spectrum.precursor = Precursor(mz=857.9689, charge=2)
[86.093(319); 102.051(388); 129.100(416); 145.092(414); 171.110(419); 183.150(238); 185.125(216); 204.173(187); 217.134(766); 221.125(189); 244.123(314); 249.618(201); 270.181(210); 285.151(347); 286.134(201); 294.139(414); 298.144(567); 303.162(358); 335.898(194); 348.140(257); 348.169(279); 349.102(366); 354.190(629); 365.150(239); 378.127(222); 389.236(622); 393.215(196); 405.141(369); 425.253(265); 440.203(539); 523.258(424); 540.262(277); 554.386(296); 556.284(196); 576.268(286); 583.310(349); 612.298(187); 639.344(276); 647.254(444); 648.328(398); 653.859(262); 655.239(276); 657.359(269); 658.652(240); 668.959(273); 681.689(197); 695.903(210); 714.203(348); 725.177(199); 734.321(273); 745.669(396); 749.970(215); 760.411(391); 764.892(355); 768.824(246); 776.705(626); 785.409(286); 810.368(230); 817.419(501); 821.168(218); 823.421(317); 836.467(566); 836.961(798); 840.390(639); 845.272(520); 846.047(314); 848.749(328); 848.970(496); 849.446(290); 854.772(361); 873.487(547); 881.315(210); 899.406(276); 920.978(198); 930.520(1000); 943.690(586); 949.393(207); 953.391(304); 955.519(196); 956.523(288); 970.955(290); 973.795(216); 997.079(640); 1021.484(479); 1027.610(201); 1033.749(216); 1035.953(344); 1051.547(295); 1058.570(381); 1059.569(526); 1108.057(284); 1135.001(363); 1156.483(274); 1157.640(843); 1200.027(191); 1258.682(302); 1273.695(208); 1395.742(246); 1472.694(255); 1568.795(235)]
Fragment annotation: 389.236 (y3), 760.411 (y6), 873.487 (y7), 930.520 (y8), 1058.570 (y9), 1157.640 (y10), 1258.682 (y11), 171.110 (b2), 286.134 (b3), 657.359 (b6), 785.409 (b7), 393.215 (b7^2), 955.519 (b9), 1568.795 (b14), 639.344 (b6-H2O), 848.970 (prec-H2O^2), 849.446 (prec-NH3^2)
Best candidate: GIDK(carb)TVQGLIEELEK, strong, 90%
Modifications: carbamylation on K4
Elemental formula: C74H127N19O27
Calculated monoisotopic mass: 1713.9149 Da
Mass error: +4.9 ppm
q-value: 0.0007
Protein: RuBisCO large subunit-binding protein subunit alpha (L484_007494, W9SAI5)
Order not shown by the fragments: G1-I2, I10-E12, L13-E14

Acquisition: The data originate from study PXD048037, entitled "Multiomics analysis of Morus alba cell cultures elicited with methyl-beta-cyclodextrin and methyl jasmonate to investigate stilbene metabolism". The sample was obtained from Morus alba. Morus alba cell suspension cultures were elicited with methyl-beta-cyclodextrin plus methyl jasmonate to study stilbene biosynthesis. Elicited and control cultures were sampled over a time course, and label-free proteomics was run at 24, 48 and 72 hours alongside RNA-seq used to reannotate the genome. Recorded for this sample: material: suspension culture cells; extract: total protein, phenol extraction, tryptic digest. Enzyme used for proteolysis: trypsin. Instrument: 6550 iFunnel Q-TOF LC/MS, CID.